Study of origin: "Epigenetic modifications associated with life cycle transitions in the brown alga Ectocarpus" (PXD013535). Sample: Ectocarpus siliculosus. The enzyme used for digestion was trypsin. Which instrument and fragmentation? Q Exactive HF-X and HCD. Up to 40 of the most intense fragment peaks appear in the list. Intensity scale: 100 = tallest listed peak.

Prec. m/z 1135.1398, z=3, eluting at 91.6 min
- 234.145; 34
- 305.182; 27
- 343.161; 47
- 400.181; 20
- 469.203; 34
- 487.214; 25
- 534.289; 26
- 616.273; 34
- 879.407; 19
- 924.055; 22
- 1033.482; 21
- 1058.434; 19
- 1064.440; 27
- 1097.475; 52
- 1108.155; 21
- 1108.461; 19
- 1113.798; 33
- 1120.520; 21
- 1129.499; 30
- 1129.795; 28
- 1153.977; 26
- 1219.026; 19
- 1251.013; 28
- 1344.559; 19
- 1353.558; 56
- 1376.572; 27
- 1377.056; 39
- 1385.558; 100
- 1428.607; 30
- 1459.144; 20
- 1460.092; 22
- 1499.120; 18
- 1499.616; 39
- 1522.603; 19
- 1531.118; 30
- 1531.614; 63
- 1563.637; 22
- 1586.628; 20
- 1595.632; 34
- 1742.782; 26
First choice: NVEGSFPGDFTLGGNPFGSSWDAM[+15.9949]SEETQASK plus a calcium ion in place of two protons (+37.947 Da), site not determined, toss-up, 40%; else another sequence or form, toss-up, 60%
Assigned peaks:
- 234.145; 34 y_2
- 305.182; 27 y_3
- 343.161; 47 b_3
- 400.181; 20 b_4
- 469.203; 34 b_5-H2O
- 487.214; 25 b_5
- 534.289; 26 y_5
- 616.273; 34 b_6-H2O
- 879.407; 19 y_8
- 924.055; 22 ?
- 1033.482; 21 y_10-CH4SO
- 1058.434; 19 ?
- 1064.440; 27 ?
- 1097.475; 52 y_10
- 1108.155; 21 ?
- 1108.461; 19 ?
- 1113.798; 33 p-CH4SO+++
- 1120.520; 21 ?
- 1129.499; 30 ?
- 1129.795; 28 ?
- 1153.977; 26 ?
- 1219.026; 19 ?
- 1251.013; 28 ?
- 1344.559; 19 ?
- 1353.558; 56 y_26-CH4SO++
- 1376.572; 27 y_26-H2O++
- 1377.056; 39 y_26-NH3++
- 1385.558; 100 y_26++
- 1428.607; 30 ?
- 1459.144; 20 ?
- 1460.092; 22 ?
- 1499.120; 18 y_29-CH4SO++
- 1499.616; 39 y_29-CH4SO++ 13C
- 1522.603; 19 y_29-NH3++
- 1531.118; 30 y_29++
- 1531.614; 63 y_29++ 13C
- 1563.637; 22 y_30-CH4SO++
- 1586.628; 20 y_30-H2O++
- 1595.632; 34 y_30++
- 1742.782; 26 ?